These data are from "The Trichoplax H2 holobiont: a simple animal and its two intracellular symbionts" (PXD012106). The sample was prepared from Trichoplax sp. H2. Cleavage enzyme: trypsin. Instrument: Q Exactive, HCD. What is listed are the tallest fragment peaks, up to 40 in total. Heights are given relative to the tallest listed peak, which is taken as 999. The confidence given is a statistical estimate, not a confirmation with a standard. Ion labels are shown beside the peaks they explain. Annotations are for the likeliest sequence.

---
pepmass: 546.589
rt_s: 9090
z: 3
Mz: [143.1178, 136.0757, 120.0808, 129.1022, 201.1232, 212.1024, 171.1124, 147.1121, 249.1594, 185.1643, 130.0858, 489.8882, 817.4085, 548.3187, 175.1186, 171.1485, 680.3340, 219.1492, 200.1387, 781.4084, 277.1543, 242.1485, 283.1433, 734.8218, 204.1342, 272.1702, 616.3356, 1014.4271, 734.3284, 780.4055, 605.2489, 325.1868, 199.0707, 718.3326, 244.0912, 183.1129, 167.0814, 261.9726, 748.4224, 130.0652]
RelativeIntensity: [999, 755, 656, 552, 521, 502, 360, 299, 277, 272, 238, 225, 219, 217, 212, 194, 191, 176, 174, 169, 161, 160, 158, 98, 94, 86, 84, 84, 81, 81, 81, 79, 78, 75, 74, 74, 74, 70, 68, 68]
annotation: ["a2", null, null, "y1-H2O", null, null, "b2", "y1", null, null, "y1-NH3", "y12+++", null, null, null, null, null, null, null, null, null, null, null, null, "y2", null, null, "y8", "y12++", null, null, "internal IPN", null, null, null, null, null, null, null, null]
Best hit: GIPNIEDEENWHGK (confidence 90%)
Modified residues: none
Matched intensity: 33%
Backbone bonds with an ion: 4 of 13
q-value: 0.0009
Neutral mass: 1636.745 Da